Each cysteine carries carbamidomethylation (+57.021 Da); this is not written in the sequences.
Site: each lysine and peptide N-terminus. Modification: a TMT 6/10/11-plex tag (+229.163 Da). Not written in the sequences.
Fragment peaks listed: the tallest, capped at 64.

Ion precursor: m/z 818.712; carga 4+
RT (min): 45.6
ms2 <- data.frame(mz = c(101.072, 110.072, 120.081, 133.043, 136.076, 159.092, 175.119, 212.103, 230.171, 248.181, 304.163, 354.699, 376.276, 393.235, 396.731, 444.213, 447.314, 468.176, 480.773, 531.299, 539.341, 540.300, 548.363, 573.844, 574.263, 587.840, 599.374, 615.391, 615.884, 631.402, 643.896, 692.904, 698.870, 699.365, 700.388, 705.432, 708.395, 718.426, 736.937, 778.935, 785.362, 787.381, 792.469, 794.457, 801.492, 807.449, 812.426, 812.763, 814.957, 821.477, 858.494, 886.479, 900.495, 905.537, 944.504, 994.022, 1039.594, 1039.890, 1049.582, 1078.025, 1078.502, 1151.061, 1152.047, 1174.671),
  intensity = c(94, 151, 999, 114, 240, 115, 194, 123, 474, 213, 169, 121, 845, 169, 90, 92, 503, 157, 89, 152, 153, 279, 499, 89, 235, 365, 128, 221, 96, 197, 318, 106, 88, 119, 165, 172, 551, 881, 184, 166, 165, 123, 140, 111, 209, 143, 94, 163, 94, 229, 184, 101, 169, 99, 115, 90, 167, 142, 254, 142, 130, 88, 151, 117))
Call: DKEETLPLGDGWWGPGSKPSAK (0.99)
Modified residues: only the fixed ones
Molecular formula: C138[13C]16H239N31[15N]4O42
Monoisotopic mass: 3270.8060 Da
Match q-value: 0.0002
Residues the ladder does not order: D1-E4, P7-L8, G9-D10, P15-K18, P19-S20
Fragment ions: 376.276 y1 | 447.314 y2 | 230.171 cleaved tag | 587.840 b6++ | 643.896 y9++ | 1049.582 y16++ | 821.477 y11-NH3++ | 615.391 y8++ | 631.402 y4 | 858.494 y12++ | 736.937 y10++ | 900.495 b12++ | 778.935 b10++ | 531.299 b5++ | 807.449 b11++ | 599.374 int PGSK | 212.103 int GPG | 1174.671 b6 | 159.092 immonium W | 944.504 y14++ | 692.904 b8++ | 480.773 b4++

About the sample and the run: Species of origin: Rattus norvegicus. Conditions of this sample: material: adenohypophysis; multiplexed conditions: negative control and GnRH (gonadorelin) treated. Protease for the digest: trypsin. Fragment spectra were generated by HCD and measured on Q Exactive HF.